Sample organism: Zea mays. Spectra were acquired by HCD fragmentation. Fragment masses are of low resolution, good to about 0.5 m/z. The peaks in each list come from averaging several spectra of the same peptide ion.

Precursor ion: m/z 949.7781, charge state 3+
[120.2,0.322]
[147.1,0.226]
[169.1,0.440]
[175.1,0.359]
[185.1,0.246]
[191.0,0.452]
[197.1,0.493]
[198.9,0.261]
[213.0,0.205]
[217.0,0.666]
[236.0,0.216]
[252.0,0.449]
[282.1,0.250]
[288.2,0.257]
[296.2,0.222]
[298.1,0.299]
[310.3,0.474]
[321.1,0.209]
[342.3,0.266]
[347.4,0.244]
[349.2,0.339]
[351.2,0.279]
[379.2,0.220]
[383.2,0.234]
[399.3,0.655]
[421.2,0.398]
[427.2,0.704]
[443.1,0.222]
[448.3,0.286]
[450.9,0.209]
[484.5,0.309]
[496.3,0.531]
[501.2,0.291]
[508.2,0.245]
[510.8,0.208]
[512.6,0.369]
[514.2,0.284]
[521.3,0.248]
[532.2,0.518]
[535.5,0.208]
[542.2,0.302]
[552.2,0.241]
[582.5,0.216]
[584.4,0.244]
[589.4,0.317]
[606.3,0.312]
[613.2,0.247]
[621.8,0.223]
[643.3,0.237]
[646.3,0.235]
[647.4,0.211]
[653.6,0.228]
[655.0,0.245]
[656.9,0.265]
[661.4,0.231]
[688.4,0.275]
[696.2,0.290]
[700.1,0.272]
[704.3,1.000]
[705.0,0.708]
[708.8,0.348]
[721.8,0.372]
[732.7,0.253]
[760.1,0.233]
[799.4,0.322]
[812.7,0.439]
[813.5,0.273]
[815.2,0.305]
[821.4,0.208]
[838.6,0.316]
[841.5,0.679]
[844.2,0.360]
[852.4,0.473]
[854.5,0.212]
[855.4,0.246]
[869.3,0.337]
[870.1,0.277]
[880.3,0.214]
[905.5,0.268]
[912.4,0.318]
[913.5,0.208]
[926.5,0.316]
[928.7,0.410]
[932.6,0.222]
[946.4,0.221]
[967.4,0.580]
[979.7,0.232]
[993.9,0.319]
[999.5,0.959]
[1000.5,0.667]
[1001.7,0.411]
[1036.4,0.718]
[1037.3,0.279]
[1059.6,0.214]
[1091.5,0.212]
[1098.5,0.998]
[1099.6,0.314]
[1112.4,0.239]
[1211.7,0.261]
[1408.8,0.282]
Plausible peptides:
  EPAFSESS(ph)PVISEPVLVSAHNNETAR [0.80]
  EPAFSESSPVIS(ph)EPVLVSAHNNETAR [0.05]
  EPAFSES(ph)SPVISEPVLVSAHNNETAR [0.05]
Same sequence; the site is what is uncertain.
Fragment ions under the best match:
175.1 y1
347.4 y3
704.3 y6
841.5 y7
421.2 y7 2+
912.4 y8
999.5 y9
1098.5 y10
1211.7 y11
812.7 y15 2+
542.2 y15 3+
869.3 y16 2+
967.4 y18 2+
298.1 b3
532.2 b5
661.4 b6
514.2 b5-H2O
643.3 b6-H2O
120.2 immonium F
913.5 y8 M+1
1000.5 y9 M+1
1099.6 y10 M+1